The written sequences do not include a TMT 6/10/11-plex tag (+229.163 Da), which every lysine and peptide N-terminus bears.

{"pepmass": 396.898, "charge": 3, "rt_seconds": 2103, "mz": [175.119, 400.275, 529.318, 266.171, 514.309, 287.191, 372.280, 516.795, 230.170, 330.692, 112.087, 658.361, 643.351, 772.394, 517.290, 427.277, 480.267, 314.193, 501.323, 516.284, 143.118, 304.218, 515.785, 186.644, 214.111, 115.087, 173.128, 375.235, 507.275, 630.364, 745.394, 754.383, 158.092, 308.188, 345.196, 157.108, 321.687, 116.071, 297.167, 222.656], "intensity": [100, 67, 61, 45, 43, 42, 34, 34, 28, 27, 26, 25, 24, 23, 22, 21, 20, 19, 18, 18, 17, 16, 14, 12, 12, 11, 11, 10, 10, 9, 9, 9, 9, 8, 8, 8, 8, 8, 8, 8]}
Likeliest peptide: GIEESLRR
Probability: 0.99
Mods: only the fixed ones; Molecular formula: C47[13C]4H90N15[15N]O16; Observed mass: 1187.672 Da; Residues the ladder does not order: L6-R7
Identified fragments: 112.09 immonium R-NH3 | 157.11 y1-H2O | 158.09 y1-NH3 | 175.12 y1 | 222.66 y3++ | 230.17 cleaved tag | 266.17 y4++ | 287.19 b1 | 314.19 y2-NH3 | 321.69 y5-H2O++ | 330.69 y5++ | 372.28 a2 | 400.28 b2 | 427.28 y3-NH3 | 501.32 a3 | 514.31 y4-NH3 | 529.32 b3 | 630.36 a4 | 643.35 y5-NH3 | 658.36 b4 | 745.39 b5 | 772.39 y6-NH3

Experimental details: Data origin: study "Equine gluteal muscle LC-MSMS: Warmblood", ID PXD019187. Species sampled: Equus caballus. Recorded for this sample: strain: Warmblood; material: gluteus medius muscle; mixed groups: myofibrillar myopathy and control horses in one TMT10 set; extract: RIPA buffer protein extract, tryptic peptides. Proteins were digested with trypsin. The instrument in this experiment was Q Exactive HF.